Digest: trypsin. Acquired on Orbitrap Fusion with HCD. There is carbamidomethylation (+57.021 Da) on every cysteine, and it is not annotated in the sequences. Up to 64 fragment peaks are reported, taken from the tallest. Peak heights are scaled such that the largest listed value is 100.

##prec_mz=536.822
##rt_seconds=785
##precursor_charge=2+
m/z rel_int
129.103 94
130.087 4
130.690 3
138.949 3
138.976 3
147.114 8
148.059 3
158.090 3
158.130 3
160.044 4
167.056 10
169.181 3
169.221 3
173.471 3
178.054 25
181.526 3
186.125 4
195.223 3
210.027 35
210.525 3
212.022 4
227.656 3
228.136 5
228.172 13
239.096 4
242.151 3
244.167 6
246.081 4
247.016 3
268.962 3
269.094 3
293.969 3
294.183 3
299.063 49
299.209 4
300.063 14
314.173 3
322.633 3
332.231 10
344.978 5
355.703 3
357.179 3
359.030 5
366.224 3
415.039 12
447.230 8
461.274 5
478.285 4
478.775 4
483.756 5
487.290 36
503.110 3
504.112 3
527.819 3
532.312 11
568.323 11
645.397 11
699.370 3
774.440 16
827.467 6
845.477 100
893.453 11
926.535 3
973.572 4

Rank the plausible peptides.
VKAEIAEGKK
Posterior probability: 99%
Alternatives: nothing close

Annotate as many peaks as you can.
129.10: y1-H2O
130.09: y1-NH3
147.11: y1
228.17: b2
299.21: b3
314.17: int(AEI)
332.23: y3
461.27: y4
478.29: y9-H2O(2+)
478.78: y9-NH3(2+)
487.29: y9(2+)
527.82: p-H2O(2+)
532.31: y5
645.40: y6
774.44: y7
827.47: y8-H2O
845.48: y8
926.54: b9
973.57: y9

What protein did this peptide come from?
peptidylprolyl isomerase (surA, Q1PW67, Kuenenia stuttgartiensis), residues 220 to 229.

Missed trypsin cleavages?
n = 2; after K2 and K9.